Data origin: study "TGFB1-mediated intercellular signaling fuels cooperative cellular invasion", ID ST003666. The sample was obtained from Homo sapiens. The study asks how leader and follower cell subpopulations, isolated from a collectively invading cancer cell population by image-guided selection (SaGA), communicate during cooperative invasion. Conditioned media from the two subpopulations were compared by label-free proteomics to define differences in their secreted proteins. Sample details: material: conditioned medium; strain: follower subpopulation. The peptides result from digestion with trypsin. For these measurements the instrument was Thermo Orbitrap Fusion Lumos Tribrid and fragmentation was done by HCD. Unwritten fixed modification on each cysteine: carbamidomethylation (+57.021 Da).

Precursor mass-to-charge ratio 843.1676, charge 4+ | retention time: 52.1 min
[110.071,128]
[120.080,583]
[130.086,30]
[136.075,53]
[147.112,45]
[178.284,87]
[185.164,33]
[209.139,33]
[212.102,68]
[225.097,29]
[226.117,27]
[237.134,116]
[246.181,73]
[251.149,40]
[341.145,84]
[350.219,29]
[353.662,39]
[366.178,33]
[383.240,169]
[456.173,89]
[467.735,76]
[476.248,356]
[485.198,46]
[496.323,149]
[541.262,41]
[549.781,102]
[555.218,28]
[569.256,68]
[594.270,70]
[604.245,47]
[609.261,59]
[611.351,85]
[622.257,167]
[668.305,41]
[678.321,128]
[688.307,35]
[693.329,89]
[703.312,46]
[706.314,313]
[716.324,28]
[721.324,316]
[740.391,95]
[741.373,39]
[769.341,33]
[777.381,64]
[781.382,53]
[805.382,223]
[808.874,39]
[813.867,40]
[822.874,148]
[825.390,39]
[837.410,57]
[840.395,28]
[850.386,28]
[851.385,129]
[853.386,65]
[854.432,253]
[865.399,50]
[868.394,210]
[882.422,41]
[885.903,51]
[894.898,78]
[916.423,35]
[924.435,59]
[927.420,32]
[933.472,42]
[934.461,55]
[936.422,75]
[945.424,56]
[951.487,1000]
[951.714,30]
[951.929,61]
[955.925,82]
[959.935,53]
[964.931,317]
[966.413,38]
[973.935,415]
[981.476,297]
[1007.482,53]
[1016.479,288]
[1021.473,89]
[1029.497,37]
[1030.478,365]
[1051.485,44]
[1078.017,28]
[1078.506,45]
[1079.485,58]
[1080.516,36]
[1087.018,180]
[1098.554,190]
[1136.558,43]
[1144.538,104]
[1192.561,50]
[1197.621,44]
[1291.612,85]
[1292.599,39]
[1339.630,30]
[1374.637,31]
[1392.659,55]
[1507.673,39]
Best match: SGPQDHVFIYFTDHGSTGILVFPNEDLHVK
P(correct): 0.99
Modifications: none
Molecular formula: C155H225N39O46
Intensity explained: 78%
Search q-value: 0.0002
Organism: Homo sapiens
Residues whose order the peaks leave open: S1-D5
Matched peaks: y8 (951.487) | immonium F (120.080) | b18++ (973.935) | b19++ (1030.478) | y8++ (476.248) | b18-H2O++ (964.931) | b7 (721.324) | int PNEDLH (706.314) | b9 (981.476) | y7 (854.432) | b8 (868.394) | y9 (1098.554) | b20++ (1087.018) | y3 (383.240) | b6 (622.257) | y4 (496.323) | b14++ (822.874) | b15++ (851.385) | immonium H (110.071) | int HV (237.134) | b10 (1144.538) | y9++ (549.781) | y6 (740.391) | b19-H2O++ (1021.473) | int PNED (456.173) | a7 (693.329) | b11 (1291.612) | y5 (611.351) | int PQD (341.145) | b16++ (894.898) | y8-NH3++ (467.735) | b17-H2O++ (936.422) | y2 (246.181) | int PN (212.102) | int PNEDL (569.256) | y7-NH3 (837.410) | b17++ (945.424) | b12 (1392.659) | y8-NH3 (934.461) | immonium Y (136.075) | b16-H2O++ (885.903) | b6-H2O (604.245) | b5 (485.198) | b7-H2O (703.312) | b20-NH3++ (1078.506) | y1 (147.112) | y10 (1197.621) | b21++ (1136.558) | y8-H2O (933.472) | int LH (251.149) | b14-H2O++ (813.867) | b13 (1507.673) | int DLH (366.178) | int HV-CO (209.139) | b12-H2O (1374.637) | y1-NH3 (130.086) | int LHV (350.219) | b8-H2O (850.386) | b20-H2O++ (1078.017) | a8 (840.395) | int PQ (226.117)